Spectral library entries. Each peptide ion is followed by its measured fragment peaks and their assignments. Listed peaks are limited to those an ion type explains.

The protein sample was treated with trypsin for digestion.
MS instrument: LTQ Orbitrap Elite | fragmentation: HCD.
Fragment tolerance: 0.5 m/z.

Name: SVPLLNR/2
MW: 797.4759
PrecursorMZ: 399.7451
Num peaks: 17
86.23 3 imm(L/I)
159.11 86 a2
175.14 10 y1
187.11 13 b2
272.14 5 y2-NH3
289.20 7 y2
306.79 100 y5²⁺
385.24 5 y3-NH3
402.28 68 y3
403.28 9 y3 isotope
498.26 2 y4-NH3
515.38 60 y4
516.32 12 y4 isotope
595.40 6 y5-NH3
596.31 2 y5-NH3 isotope
612.40 89 y5
613.37 27 y5 isotope
Estimated probability: 0.99

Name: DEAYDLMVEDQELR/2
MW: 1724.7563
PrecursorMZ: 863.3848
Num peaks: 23
175.11 10 y1
217.16 31 a2
245.05 89 b2
288.14 15 a3 or y2
316.19 69 b3
545.38 28 y4
594.35 17 b5
660.32 35 y5
679.22 17 a6
707.23 28 b6
789.43 100 y6
790.40 26 y6 isotope
854.67 11 parent-H2O²⁺
888.43 92 y7
889.48 19 y7 isotope
1019.55 99 y8
1020.49 34 y8 isotope
1132.68 64 y9
1133.60 21 y9 isotope
1247.71 74 y10
1248.74 23 y10 isotope
1410.72 36 y11
1411.74 14 y11 isotope
Estimated probability: 0.99

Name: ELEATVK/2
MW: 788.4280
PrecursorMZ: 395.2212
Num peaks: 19
86.22 41 imm(L/I)
102.06 76 a1
129.15 40 y1-H2O
147.10 82 y1
215.17 65 a2
225.15 41 b2-H2O
228.17 7 y2-H2O
243.15 8 b2
246.23 51 y2
329.22 5 y3-H2O
347.25 58 y3
354.17 21 b3-H2O
400.23 21 y4-H2O
418.31 87 y4
419.27 15 y4 isotope
547.30 100 y5
548.29 27 y5 isotope
660.41 7 y6
661.37 3 y6 isotope
Estimated probability: 0.99